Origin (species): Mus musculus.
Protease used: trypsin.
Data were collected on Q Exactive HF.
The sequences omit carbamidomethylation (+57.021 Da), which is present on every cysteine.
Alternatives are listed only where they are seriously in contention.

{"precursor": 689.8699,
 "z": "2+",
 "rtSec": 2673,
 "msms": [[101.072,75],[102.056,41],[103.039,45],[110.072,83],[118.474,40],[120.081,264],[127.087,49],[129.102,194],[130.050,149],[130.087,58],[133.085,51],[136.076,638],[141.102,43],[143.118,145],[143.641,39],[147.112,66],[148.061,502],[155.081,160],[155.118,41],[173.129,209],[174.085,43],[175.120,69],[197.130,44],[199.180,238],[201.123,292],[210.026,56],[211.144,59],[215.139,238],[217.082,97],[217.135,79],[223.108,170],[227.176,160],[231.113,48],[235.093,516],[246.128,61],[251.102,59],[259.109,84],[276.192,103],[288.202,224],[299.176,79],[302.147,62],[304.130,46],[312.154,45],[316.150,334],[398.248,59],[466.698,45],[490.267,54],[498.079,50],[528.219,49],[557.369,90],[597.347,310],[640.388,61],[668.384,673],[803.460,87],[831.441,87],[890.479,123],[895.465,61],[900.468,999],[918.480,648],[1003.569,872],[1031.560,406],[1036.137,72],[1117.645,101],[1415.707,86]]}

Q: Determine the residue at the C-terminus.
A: E = glutamate.

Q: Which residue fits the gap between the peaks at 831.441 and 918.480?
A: The residue mass of serine (S) is 87.032, which matches the gap of 87.039.

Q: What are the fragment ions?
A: [(101.07, "imm. Q"), (102.06, "imm. E"), (130.05, "y1-H2O"), (136.08, "imm. Y"), (148.06, "y1"), (173.13, "SI-CO internal"), (199.18, "IL-CO internal"), (201.12, "SI internal"), (217.08, "y2-H2O"), (223.11, "YS-CO internal"), (227.18, "IL internal"), (235.09, "y2"), (251.10, "YS internal"), (398.25, "b3"), (597.35, "b5"), (640.39, "a6"), (668.38, "b6"), (831.44, "b7"), (890.48, "a8"), (900.47, "b8-H2O"), (918.48, "b8"), (1003.57, "a9"), (1031.56, "b9")]

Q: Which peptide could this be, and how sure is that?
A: RQIQAAYSILSE
Conf.: 0.99
Alternatives: n/a

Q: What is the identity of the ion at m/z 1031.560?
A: m/z 1031.560 is identified as b9, representing the first 9 residues (RQIQAAYSI), charge 1+.

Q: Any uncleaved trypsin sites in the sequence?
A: Yes, 1; the enzyme did not cut after R1.

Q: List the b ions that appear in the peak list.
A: b3, b5, b6, b7, b8 and b9.

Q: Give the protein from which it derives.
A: Poly [ADP-ribose] polymerase 1 (Parp1, P11103), residues 703 to 714.